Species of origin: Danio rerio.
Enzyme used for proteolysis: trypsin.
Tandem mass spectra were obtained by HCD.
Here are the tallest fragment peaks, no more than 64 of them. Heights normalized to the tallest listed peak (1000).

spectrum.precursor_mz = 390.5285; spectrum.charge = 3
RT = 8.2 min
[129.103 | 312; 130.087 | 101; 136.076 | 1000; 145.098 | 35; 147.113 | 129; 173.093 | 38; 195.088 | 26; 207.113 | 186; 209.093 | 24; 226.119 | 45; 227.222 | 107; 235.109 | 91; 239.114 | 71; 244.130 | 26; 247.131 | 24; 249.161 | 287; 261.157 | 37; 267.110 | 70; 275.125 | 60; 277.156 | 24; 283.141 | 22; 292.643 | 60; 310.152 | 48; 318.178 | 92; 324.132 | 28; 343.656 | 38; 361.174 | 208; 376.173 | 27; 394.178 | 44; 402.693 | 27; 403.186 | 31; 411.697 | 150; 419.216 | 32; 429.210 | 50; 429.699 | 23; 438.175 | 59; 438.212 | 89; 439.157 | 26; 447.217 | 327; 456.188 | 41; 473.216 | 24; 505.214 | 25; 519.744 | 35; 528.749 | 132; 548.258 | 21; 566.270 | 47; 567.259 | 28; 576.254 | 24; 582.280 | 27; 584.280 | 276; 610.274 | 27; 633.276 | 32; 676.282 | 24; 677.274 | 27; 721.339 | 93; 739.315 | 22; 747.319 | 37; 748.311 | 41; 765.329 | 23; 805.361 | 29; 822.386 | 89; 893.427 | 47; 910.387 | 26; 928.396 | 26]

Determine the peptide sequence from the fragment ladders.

For precursor m/z 390.5285 and charge 3+: neutral mass 1168.564 Da.

The y ladder begins at 19.018 (water plus a proton) and is read from the C-terminus:
y1 147.113: +128.095 = K
y2 261.157: +114.044 = N
y3 318.178: +57.021 = G
y4 447.217: +129.039 = E
y5 584.280: +137.063 = H
y6 721.339: +137.059 = H
y7 822.386: +101.047 = T
y8 893.427: +71.041 = A
What is left from the last y ion to MH+: 276.14 = maybe L/I + Y; order not shown

Putting the steps together: <276.14>ATHHEGNK. This is not a full sequence.

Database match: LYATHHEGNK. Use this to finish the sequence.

Gap 276.14 -> LY (276.147)
The whole peptide comes to 1168.563 Da, against 1168.564 measured.

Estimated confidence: 0.99
What each peak is: 136.076 immonium Y, 447.217 y4, 129.103 y1-H2O, 249.161 a2, 584.280 y5, 361.174 y6²⁺, 207.113 internal-YA-CO, 411.697 y7²⁺, 528.749 y9²⁺, 147.113 y1, 130.087 y1-NH3, 721.339 y6, 318.178 y3, 235.109 internal-YA, 822.386 y7, 438.212 y8-H2O²⁺, 239.114 internal-TH, 267.110 internal-HE, 275.125 internal-HH, 292.643 y5²⁺, 438.175 internal-HEGN, 429.210 y4-H2O, 310.152 internal-ATH, 566.270 y5-H2O, 893.427 y8, 173.093 internal-AT, 261.157 y2, 519.744 y9-H2O²⁺, 145.098 internal-AT-CO, 403.186 y7-NH3²⁺, 805.361 y7-NH3, 567.259 y5-NH3, 324.132 internal-HEG, 402.693 y7-H2O²⁺, 376.173 internal-THH, 244.130 y2-NH3, 505.214 internal-THHE, 247.131 internal-HH-CO, 473.216 internal-YATH, 277.156 b2